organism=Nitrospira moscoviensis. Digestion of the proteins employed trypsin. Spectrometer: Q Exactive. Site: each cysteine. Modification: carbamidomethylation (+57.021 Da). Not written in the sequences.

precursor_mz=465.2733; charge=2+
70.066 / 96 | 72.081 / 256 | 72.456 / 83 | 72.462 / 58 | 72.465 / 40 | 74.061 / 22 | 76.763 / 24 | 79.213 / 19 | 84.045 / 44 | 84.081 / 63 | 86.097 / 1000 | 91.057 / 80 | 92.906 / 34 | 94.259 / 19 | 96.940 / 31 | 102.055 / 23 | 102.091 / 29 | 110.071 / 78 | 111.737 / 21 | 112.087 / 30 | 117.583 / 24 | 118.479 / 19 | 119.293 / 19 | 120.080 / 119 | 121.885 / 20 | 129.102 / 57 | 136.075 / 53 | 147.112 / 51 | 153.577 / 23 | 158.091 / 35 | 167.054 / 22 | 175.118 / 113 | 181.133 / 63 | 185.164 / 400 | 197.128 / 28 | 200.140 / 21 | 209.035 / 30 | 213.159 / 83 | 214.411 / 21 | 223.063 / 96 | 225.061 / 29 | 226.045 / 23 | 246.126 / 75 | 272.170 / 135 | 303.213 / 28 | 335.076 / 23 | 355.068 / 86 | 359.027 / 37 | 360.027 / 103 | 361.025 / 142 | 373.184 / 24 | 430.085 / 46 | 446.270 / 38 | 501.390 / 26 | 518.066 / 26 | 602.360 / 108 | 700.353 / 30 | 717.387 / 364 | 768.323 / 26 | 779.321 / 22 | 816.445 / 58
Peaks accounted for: y1 +R 175.118; y4 +TGL 446.270; y6 +GV 602.360; y7 +D 717.387; b2 +IV 213.159; y1-NH3 158.091; y7-NH3 700.353; a2 185.164; imm. V 72.081; imm. T 74.061; imm. L/I 86.097; imm. R-NH3 112.087
Possible sequences:
#1 IVDGVTGLR (99%)
Mods: none
Chemical formula: C40H72N12O13
Calculated monoisotopic mass: 928.5342 Da
Explained intensity: 52%
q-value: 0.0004
From protein: Ammonium transporter (amtB, A0A0K2G9S7)
Order taken from the database: I1-V2, G4-V5, T6-L8